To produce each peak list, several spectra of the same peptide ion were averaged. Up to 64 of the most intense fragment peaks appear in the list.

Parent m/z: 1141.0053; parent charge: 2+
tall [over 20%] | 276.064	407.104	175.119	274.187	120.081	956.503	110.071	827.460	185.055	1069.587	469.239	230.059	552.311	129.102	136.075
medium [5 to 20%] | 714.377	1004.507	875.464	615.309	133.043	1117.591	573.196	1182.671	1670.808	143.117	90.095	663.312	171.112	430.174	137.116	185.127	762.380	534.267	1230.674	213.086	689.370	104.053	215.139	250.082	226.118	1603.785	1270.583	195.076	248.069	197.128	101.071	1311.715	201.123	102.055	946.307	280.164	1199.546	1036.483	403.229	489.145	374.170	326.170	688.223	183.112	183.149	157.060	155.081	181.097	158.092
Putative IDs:
- C[Carbamidomethyl]DMVD[Carbamidomethyl]DEELLELVEMEVR 75%
- C[Carbamidomethyl]DMVDDEE[Carbamidomethyl]LLELVEMEVR 10%
- C[Carbamidomethyl]DMVDDE[Carbamidomethyl]ELLELVEMEVR 10%
- C[Carbamidomethyl]DMVDD[Carbamidomethyl]EELLELVEMEVR 5%
Positional isomers that this scan does not fully resolve.
Assignments, assuming the first: 175.119 = y1+ | 274.187 = y2+ | 403.229 = y3+ | 534.267 = y4+ | 663.312 = y5+ | 762.380 = y6+ | 875.464 = y7+ | 1004.507 = y8+ | 1117.591 = y9+ | 1230.674 = y10+ | 1603.785 = y13+ | 276.064 = b2+ | 407.104 = b3+ | 158.092 = y1-NH3+ | 133.043 = a1+ | 248.069 = a2+ | 102.055 = Imm-E | 104.053 = Imm-M

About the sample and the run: This sample is of Escherichia coli origin. MS2 fragmentation method: HCD.